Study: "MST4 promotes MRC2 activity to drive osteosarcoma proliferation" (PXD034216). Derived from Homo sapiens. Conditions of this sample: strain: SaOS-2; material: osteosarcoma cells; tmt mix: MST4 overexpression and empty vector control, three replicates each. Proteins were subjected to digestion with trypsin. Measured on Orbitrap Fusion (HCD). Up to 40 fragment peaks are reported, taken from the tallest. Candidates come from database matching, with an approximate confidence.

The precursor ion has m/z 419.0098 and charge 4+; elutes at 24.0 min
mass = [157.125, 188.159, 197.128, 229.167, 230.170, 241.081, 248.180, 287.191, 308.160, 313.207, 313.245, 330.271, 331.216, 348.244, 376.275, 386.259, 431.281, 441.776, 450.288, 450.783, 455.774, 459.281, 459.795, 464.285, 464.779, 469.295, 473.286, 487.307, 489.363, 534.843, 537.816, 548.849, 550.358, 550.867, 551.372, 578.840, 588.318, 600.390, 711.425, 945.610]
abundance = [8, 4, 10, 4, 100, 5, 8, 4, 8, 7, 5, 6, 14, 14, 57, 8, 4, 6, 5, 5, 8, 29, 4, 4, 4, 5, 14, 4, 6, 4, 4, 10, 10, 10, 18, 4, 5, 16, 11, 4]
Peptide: [+229.1629]-TQEK[+229.1629]E[-18.0106]QIK[+229.1629], 0.85
Elemental formula: C66[13C]12H132N15[15N]3O21
Monoisotopic mass: 1672.0128 Da
Share of listed intensity explained: 59%
Bond coverage: 6 of 7
Precursor neutral mass: 1672.010 Da
Stretches of unproven order: E5-Q6
Identified fragments: cleaved tag 230.170; b(1)+ 331.216; y(1)+ 376.275; a(2)+ 431.281; b(2)+ 459.281; b(4)-H2O++ 464.285; b(4)-NH3++ 464.779; b(4)++ 473.286; y(2)+ 489.363; y(5)-NH3++ 534.843; b(3)+ 588.318; y(3)-NH3+ 600.390; y(4)-NH3+ 711.425